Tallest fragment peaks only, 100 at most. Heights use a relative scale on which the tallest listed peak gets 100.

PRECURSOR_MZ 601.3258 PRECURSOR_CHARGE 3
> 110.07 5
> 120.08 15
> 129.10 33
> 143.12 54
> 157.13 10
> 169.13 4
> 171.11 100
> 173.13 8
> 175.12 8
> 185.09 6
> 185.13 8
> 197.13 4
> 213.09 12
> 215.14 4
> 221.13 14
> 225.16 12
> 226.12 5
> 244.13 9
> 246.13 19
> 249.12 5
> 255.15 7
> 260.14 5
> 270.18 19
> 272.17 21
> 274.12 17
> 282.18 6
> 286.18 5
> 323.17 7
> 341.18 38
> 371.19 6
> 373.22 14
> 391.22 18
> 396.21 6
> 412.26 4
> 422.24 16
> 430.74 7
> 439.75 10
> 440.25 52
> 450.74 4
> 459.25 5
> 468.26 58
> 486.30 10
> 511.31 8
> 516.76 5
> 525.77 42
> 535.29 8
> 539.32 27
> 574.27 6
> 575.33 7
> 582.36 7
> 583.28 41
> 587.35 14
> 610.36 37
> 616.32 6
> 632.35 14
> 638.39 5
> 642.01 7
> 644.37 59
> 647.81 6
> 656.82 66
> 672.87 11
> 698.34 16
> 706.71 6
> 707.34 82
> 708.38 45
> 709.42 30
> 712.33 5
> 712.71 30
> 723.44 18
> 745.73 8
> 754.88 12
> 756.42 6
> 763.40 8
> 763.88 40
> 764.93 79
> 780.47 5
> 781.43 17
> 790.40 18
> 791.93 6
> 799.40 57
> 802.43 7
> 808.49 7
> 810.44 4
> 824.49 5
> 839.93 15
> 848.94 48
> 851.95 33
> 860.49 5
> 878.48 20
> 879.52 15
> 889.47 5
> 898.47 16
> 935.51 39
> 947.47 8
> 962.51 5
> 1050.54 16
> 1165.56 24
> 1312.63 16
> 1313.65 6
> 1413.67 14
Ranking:
#1 VC(pam)LALRQPSMGPVFGR (prob. 0.90)
PTMs: propionamide on C2; Molecular formula: C79H132N24O20S2; Monoisotopic mass: 1800.9491 Da; Mass error: +3.6 ppm; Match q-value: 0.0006; Source protein: Formate--tetrahydrofolate ligase (fhs, B2UN63); Protein positions: 94-109; Precursor neutral mass: 1800.956 Da
Fragment ions:
y14++	764.93
b8-NH3++	468.26
y13++	708.38
b8-NH3+	935.51
y15++	851.95
b6-H2O+	709.42
a2+	246.13
b2+	274.12
imm(F)	120.08
y6+	632.35
y12++	672.87
y7+	763.40
y9+	947.47
y1+	175.12
y5+	575.33
y11++	616.32
y14-NH3++	756.42

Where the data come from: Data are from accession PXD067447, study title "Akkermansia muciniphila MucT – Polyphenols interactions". The specimen is from Akkermansia muciniphila ATCC BAA-835. Sample details: strain: MucT (ATCC BAA-835); material: cells; medium: basal medium; treatment: vehicle control; time: 12 h. Proteins were cut into peptides with trypsin. Tandem mass spectra were obtained on Orbitrap Exploris 480 by means of HCD fragmentation.